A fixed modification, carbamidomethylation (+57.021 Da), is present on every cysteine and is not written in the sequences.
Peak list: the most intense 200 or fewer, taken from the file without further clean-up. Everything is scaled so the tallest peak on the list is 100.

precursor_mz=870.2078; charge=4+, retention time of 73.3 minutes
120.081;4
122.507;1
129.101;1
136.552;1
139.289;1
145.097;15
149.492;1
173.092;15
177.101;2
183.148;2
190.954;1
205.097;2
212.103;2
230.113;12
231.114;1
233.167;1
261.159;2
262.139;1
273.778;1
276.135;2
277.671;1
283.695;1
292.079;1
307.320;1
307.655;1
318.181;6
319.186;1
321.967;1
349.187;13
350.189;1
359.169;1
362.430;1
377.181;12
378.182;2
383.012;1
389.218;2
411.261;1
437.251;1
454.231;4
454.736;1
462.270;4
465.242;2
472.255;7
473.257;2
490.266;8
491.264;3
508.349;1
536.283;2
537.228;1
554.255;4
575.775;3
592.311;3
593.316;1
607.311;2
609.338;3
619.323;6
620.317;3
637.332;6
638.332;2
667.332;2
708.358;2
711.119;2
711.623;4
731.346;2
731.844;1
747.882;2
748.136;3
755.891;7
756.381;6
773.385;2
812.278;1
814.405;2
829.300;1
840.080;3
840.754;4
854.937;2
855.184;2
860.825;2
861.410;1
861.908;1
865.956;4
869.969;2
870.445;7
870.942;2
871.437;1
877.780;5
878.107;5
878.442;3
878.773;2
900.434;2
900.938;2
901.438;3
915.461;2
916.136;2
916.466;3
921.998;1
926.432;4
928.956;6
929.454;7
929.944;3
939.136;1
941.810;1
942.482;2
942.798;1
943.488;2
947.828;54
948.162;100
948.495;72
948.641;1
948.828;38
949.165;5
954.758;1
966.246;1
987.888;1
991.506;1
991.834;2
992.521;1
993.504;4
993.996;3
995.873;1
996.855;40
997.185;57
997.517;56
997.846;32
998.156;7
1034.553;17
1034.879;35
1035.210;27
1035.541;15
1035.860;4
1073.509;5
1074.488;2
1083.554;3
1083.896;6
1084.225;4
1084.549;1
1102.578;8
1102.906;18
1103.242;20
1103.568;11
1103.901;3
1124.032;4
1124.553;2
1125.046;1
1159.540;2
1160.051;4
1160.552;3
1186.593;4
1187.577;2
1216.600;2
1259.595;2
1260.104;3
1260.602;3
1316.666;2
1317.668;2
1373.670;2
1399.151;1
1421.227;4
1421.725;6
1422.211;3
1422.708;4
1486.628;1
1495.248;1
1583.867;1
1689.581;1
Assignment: TAGFLFPILSLAFDKGPAAVPVDQDAGMGYRPR
Confidence: 90%
Modifications: none
Calculated mass: 3476.7915 Da
Precursor error: +3.0 ppm
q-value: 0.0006
From protein: ATP-dependent RNA helicase ded1 (ded1, O13370)
Location: 220-252
Assigned peaks:
454.231: y8++
575.775: y10++
731.346: y13++
900.434: y17++
928.956: y18++
1124.032: y21++
773.385: y22+++
840.080: y24+++
877.780: y25+++
915.461: y26+++
1421.227: y27++
947.828: y27+++
996.855: y28+++
1034.553: y29+++
1083.554: y30+++
1102.578: y31+++
173.092: b2+
230.113: b3+
377.181: b4+
490.266: b5+
637.332: b6+
212.103: b3-H2O+
359.169: b4-H2O+
472.255: b5-H2O+
619.323: b6-H2O+
145.097: a2+
349.187: a4+
462.270: a5+
609.338: a6+
865.956: prec-NH3++++
177.101: internal-GF-CO
205.097: internal-GF
261.159: internal-FL
276.135: internal-AGF
318.181: internal-GFL
389.218: internal-AGFL
411.261: internal-PILS
120.081: F immonium
231.114: b3+ iso1
319.186: internal-GFL iso1
350.189: a4+ iso1
378.182: b4+ iso1
454.736: y8++ iso1
473.257: b5-H2O+ iso1
638.332: b6+ iso1
731.844: y13++ iso1
878.107: y25+++ iso1
878.442: y25+++ iso2
878.773: y25+++ iso3
900.938: y17++ iso1
929.454: y18++ iso1
948.162: y27+++ iso1
948.495: y27+++ iso2
948.828: y27+++ iso3
997.185: y28+++ iso1
997.517: y28+++ iso2
997.846: y28+++ iso3
1034.879: y29+++ iso1
1035.210: y29+++ iso2
1035.541: y29+++ iso3
1083.896: y30+++ iso1
1084.225: y30+++ iso2
1102.906: y31+++ iso1
1103.242: y31+++ iso2
1103.568: y31+++ iso3
1421.725: y27++ iso1
Probable co-eluting peptide: DNPNLLFSMTGFEVR, charge 2, m/z 870.43; its peaks: b5+ 554.255, b7+ 814.405, b8+ 901.438, y8+ 926.432, y9+ 1073.509, y10+ 1186.593

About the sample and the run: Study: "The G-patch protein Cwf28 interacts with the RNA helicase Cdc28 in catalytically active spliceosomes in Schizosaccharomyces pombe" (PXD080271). The origin of the sample is Schizosaccharomyces pombe. Sample details: strain: h- cwf28-TAP::KanMX4; genotype: Cwf28 C-terminally TAP-tagged; material: tandem affinity purification eluate from cells; treatment: bait: Cwf28-TAP; medium: YE + 5S, 32 °C; extract: tandem affinity purification, tryptic digest. The digest was prepared with trypsin. MS2 spectra: HCD, acquired on LTQ Orbitrap Elite.